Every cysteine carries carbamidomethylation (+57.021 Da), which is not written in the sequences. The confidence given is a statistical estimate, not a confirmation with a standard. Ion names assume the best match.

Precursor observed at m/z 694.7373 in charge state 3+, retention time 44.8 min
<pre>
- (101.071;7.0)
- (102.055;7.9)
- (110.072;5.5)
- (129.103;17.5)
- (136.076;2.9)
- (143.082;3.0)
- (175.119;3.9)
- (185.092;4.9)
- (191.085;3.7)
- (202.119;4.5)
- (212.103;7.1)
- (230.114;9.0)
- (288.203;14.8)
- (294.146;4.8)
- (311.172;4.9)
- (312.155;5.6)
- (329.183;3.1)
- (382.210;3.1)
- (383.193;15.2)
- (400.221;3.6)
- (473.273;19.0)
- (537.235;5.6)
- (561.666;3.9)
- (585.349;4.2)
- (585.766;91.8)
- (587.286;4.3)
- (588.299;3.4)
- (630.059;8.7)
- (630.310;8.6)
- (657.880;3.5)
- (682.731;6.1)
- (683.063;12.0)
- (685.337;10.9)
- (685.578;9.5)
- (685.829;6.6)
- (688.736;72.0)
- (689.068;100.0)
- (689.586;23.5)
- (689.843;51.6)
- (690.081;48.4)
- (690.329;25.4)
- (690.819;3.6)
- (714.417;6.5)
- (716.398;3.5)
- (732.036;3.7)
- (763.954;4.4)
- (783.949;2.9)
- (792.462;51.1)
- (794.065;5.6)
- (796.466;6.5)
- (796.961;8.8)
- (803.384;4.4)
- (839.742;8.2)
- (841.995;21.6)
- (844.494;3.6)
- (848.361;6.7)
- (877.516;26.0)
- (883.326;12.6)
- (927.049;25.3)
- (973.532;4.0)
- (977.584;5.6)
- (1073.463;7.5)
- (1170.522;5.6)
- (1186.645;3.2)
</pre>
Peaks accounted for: a1 (101.07) | immonium E (102.06) | y1-H2O (129.10) | a2 (202.12) | b2-H2O (212.10) | b2 (230.11) | b3-H2O (311.17) | b3-NH3 (312.16) | b3 (329.18) | b4-H2O (382.21) | b4-NH3 (383.19) | b4 (400.22) | y5 (473.27) | y17+++ (585.35) | y6 (588.30) | y12++ (657.88) | precursor-H2O+++ (688.74) | precursor-NH3+++ (689.07) | y13++ (714.42) | y7 (716.40) | y14++ (763.95) | y15-NH3++ (783.95) | y15++ (792.46) | b15-H2O++ (796.47) | b15-NH3++ (796.96) | y16++ (842.00) | y8 (844.49) | y17++ (877.52) | y18++ (927.05) | y9 (973.53) | y19++ (977.58) | y11 (1186.65)
Top hit: QTVAVGVIKNVEKKDPTGAK
ID confidence: very high, 99%
PTMs: none | Chemical formula: C91H160N26O29 | Monoisotopic mass: 2081.1845 Da

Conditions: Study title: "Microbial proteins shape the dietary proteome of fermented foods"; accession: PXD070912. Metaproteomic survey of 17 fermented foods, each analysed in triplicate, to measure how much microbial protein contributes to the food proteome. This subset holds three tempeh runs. Bead-beating lysis in 5% SDS, S-Trap digestion with trypsin, 1 µg peptides on 75 cm PepMap C18 nanoLC, 140 min gradient, Orbitrap Exploris 480 DDA top-15. Sample conditions: material: tempeh; extract: SDS lysate, S-Trap tryptic peptides. Digestion of the proteins employed trypsin. The measurements used Orbitrap Exploris 480 as the mass spectrometer and HCD for fragmentation.